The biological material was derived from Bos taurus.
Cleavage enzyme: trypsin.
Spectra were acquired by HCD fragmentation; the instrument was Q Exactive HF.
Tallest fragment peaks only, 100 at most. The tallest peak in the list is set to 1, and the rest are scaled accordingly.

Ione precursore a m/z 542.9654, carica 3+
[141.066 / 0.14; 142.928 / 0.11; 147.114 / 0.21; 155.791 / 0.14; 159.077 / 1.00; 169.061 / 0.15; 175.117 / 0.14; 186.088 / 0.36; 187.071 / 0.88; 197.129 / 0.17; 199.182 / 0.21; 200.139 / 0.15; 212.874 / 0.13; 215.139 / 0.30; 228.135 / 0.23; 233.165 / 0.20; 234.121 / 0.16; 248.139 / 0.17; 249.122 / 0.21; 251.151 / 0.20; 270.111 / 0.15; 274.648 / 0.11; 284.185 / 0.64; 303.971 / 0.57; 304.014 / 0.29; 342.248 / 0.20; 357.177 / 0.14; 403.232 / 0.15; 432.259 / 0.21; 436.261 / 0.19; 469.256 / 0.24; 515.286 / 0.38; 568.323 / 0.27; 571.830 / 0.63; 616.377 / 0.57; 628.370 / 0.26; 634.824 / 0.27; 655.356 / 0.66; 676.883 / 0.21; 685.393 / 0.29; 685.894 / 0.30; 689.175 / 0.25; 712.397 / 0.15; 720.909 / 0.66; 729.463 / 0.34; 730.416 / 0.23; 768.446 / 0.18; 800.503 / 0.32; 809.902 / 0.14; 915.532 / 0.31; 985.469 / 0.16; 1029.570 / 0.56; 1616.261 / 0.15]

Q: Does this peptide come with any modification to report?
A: Modifications to report: none.

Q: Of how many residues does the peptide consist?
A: The peptide has 15 residues.

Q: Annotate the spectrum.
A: y1 = 147.114, y3 = 432.259, y5 = 616.377, y6 = 729.463, y7 = 800.503, y8 = 915.532, y9 = 1029.570, y9++ = 515.286, y10++ = 571.830, y11++ = 628.370, y12++ = 685.393, y13++ = 720.909, b2 = 187.071, y12-NH3++ = 676.883, y13-NH3++ = 712.397, b2-H2O = 169.061, a2 = 159.077, internal AN = 186.088, internal NL-CO = 200.139, internal NL = 228.135, y12++ 13C = 685.894

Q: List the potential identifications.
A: DAANLLNDALAIREK, near certain
Probable second peptide in the scan: EGELSVFFR, charge 2, m/z 542.28; its peaks: y1 = 175.117, y3 = 469.256, y4 = 568.323, y5 = 655.356, y6 = 768.446